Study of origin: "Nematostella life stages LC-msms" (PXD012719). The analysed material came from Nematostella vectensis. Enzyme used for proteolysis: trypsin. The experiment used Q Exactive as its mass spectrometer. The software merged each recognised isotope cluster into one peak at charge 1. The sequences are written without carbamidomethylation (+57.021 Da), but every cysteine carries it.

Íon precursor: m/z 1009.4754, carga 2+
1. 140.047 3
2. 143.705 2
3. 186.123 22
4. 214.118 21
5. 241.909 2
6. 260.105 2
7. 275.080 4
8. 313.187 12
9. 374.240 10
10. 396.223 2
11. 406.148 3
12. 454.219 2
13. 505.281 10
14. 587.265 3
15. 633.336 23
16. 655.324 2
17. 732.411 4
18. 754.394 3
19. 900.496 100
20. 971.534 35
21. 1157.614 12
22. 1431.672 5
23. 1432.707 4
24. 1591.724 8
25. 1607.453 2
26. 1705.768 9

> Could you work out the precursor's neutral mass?
With 1.00728 as the proton mass, (m/z − 1.00728) × 2 = 2016.936 Da.

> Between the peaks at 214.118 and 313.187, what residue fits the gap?
For a gap of 99.069, the match is valine (V), with residue mass 99.068.

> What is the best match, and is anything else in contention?
NVVNCGGCWAPAVGAMAGVK
Estimated confidence: 0.99
Lower-ranked matches: none close

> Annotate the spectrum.
a(2) (186.123), b(2) (214.118), internal GAM (260.105), internal NC (275.080), b(3) (313.187), y(4) (374.240), internal PAVGA (396.223), y(5) (505.281), b(5) (587.265), y(7) (633.336), y(8) (732.411), y(10) (900.496), y(11) (971.534), y(12) (1157.614), y(15) (1431.672), y(16) (1591.724), y(17) (1705.768)

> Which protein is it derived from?
Sarcosine dehydrogenase, mitochondrial (NEMVEDRAFT_v1g174872, A7SVT6), residues 260 to 279.